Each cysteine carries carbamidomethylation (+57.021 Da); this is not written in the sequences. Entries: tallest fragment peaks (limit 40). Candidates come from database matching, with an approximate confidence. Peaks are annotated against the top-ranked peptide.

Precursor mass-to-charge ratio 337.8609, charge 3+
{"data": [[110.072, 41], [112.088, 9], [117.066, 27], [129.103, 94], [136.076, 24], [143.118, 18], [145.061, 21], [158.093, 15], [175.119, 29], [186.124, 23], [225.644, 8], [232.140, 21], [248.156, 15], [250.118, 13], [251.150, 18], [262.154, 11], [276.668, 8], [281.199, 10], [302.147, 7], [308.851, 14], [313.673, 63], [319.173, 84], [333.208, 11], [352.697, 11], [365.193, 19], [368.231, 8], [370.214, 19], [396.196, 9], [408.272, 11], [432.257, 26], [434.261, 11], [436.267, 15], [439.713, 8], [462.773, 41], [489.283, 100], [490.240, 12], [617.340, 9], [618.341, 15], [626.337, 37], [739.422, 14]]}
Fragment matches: y_1 = 175.119; y_2 = 232.140; y_3 = 319.173; y_4 = 432.257; y_5 = 489.283; y_6 = 626.337; y_6^2 = 313.673; y_7 = 739.422; y_7^2 = 370.214; y_8^2 = 434.261; y_9^2 = 462.773; y_9^3 = 308.851; b_2 = 145.061; b_5^2 = 262.154; y_1-17 = 158.093; y_3-17 = 302.147; b_4-18 = 368.231; a_2 = 117.066; int GK = 186.124; int LH = 251.150; int GKLH = 436.267; imm H = 110.072; imm R-17 = 112.088
Best hit: SGKLHGLSGR
Confidence: confident, 99%
Runners-up: -
Mods: none
Elemental formula: C42H74N16O13
Precursor mass error: -1.2 ppm
Share of listed intensity explained: 69%
Cleavages seen: 9 of 9
Protein: Protein MENT (MENT, Q9BUN1)
Position in protein: 223-232
Precursor neutral mass: 1010.561 Da

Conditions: Organism: Homo sapiens. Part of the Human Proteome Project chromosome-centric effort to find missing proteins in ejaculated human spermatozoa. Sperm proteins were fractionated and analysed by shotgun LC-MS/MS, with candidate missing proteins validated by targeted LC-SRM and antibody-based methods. Sample details: material: ejaculated spermatozoa. Digest: trypsin. Precursor fragmentation: HCD.